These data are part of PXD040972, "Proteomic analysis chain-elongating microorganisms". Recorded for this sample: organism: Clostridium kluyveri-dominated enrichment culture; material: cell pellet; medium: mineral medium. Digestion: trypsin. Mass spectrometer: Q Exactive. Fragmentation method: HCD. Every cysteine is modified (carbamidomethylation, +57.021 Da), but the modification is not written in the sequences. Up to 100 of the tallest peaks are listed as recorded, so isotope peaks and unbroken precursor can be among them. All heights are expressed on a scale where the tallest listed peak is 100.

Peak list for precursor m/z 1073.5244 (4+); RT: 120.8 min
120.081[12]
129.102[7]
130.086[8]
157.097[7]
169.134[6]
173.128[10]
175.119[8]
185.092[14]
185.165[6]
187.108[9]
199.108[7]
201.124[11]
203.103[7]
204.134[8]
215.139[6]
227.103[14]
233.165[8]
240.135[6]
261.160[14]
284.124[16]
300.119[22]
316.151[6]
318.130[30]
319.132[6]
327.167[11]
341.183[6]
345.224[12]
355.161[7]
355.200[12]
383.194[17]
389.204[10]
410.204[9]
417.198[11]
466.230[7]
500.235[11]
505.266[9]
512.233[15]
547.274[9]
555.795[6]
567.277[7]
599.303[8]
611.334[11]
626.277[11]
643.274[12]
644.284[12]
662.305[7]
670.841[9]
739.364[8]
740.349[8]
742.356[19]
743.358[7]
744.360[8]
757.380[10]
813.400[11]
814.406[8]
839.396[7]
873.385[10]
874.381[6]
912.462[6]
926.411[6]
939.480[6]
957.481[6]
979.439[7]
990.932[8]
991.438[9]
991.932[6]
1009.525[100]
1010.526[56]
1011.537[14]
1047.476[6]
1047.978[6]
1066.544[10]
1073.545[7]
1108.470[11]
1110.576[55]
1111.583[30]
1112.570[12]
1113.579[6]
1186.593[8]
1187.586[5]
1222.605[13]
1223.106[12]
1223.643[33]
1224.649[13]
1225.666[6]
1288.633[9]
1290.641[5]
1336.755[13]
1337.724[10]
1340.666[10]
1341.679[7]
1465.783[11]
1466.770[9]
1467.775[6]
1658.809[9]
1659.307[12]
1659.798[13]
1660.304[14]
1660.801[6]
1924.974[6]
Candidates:
- TTDVTGSISLPEGVEMVMPGDHIDMNVELITPVAMHEGLR - 90%
PTMs: none; Monoisotopic mass: 4290.0681 Da; Error: +0.1 ppm; Bonds covered: 18 of 39; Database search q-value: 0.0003; Residues whose order the peaks leave open: T5-S7, I8-L10, P11-M18, P19-I23, D24-V27, H36-E37, G38-L39
Peak annotations: y1 +R = 175.119 | y3 +GL = 345.224 | y5 +HE = 611.334 | y6 +M = 742.356 | y7 +A = 813.400 | y8 +V = 912.462 | y9 +P = 1009.525 | y9²⁺ = 505.266 | y10 +T = 1110.576 | y10²⁺ = 555.795 | y11 +I = 1223.643 | y12 +L = 1336.755 | y13 +E = 1465.783 | y17 = 1924.974 | y22²⁺ = 1222.605 | y30²⁺ = 1658.809 | b2 +TT = 203.103 | b3 +D = 318.130 | b4 +V = 417.198 | b7 +TGS = 662.305 | y10-NH3²⁺ = 547.274 | b2-H2O = 185.092 | b3-H2O = 300.119 | b5-H2O = 500.235 | b7-H2O = 644.284 | b8-H2O = 757.380 | b10-H2O = 957.481 | a4 = 389.204 | GV-CO internal = 129.102 | GV internal = 157.097 | VT-CO internal = 173.128 | TP internal = 199.108 | VT internal = 201.124 | IT internal = 215.139 | PE internal = 227.103 | PEG internal = 284.124 | TDV internal = 316.151 | PEGV internal = 383.194 | PEGVE internal = 512.233 | PEGVEM internal = 643.274 | b3 13C = 319.132 | y6 13C = 743.358 | y7 13C = 814.406 | y9 13C = 1010.526 | y9 13C2 = 1011.537 | y10 13C = 1111.583 | y22²⁺ 13C = 1223.106 | y11 13C = 1224.649 | y30²⁺ 13C = 1659.307 | y30²⁺ 13C2 = 1659.798 | y30²⁺ 13C3 = 1660.304